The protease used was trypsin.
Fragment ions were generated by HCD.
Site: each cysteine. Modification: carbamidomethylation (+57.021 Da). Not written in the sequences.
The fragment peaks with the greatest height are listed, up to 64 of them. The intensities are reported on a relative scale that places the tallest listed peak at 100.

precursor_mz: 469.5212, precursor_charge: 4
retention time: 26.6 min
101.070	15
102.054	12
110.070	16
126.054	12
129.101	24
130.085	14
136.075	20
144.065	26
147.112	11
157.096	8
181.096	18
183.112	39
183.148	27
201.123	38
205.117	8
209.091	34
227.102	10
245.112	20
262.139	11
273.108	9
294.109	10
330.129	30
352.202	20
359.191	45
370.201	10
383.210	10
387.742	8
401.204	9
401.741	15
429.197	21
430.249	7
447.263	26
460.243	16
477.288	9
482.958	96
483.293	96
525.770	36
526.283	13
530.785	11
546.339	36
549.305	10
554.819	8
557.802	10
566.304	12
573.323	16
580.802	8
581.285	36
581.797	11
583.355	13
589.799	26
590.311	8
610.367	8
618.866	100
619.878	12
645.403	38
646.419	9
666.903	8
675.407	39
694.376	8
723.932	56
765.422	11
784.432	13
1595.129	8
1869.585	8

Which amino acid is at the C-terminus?
Lysine, K.

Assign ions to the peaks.
mz,ion
147.112,y1 +K
447.263,y4 +GRS
546.339,y5 +V
645.403,y6 +V
583.355,y11++
618.866,y12++ +A
675.407,y13++ +I
723.932,y14++ +P
482.958,y14+++
273.108,b2 +(+42.01)-ET
330.129,b3 +G
429.197,b4 +V
530.785,b10++
566.304,b11++ +A
129.101,y1-H2O
130.085,y1-NH3
666.903,y13-NH3++
144.065,a1
245.112,a2
401.204,a4
157.096,int GV
102.054,immonium E
110.070,immonium H
483.293,y14+++ isotope

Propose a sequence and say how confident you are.
1) (+42.01)-ETGVPIAGRHAVVVGRSK: almost certain, 99%

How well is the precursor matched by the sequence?
The mass error is +3.8 ppm, as the calculated m/z is 469.5194.

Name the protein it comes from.
C-1-tetrahydrofolate synthase, cytoplasmic (MTHFD1, P11586), residues 158 to 175.

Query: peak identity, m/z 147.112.
At m/z 147.112: y1, corresponding to the last residue (K), charge 1+.

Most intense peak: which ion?
The peak at m/z 618.866 is y12++: the last 12 residues (AGRHAVVVGRSK), charge 2+.